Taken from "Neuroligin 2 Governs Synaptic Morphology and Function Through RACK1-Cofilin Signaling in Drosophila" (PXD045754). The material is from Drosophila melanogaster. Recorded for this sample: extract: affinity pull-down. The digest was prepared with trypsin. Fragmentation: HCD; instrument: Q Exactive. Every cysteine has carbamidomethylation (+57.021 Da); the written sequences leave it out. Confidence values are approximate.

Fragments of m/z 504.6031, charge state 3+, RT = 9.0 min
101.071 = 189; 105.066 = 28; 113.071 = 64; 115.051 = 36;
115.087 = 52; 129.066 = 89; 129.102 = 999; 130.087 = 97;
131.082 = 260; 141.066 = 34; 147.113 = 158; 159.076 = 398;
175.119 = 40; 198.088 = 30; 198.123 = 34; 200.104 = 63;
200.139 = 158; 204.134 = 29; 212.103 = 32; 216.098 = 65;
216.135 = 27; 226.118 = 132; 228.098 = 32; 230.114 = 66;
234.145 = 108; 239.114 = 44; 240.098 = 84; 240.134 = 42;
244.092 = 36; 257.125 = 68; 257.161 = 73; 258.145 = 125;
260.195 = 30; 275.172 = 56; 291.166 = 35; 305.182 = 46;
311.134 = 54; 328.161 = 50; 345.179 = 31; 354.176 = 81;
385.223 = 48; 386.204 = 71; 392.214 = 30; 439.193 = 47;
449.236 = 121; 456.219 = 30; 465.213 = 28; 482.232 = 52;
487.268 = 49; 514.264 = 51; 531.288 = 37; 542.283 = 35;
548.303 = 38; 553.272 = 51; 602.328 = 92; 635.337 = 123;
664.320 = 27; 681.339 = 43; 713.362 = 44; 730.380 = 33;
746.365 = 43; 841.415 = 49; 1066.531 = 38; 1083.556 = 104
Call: TGAAKPQQQAQQQK, probability 99%
Elemental formula: C62H106N22O22; Precursor mass error: +1.5 ppm; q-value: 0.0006; From protein: Elongation factor 1-gamma (eEF1gamma, Q9NJH0); Location: 224-237; Neutral mass: 1510.787 Da
Labelled peaks:
ion	m/z
immonium Q	101.071
y1-H2O	129.102
y1-NH3	130.087
a2	131.082
b2-H2O	141.066
y1	147.113
b2	159.076
internal GAA	200.104
b3-H2O	212.103
b3	230.114
y2-H2O	257.161
y2-NH3	258.145
y2	275.172
internal QQA	328.161
internal PQQ	354.176
y3-H2O	385.223
y3-NH3	386.204
internal QQQA	456.219
y4-NH3	514.264
y4	531.288
y9++	542.283
internal PQQQA	553.272
y5	602.328
y6-NH3	713.362
y6	730.380
y7-NH3	841.415
y9-NH3	1066.531
y9	1083.556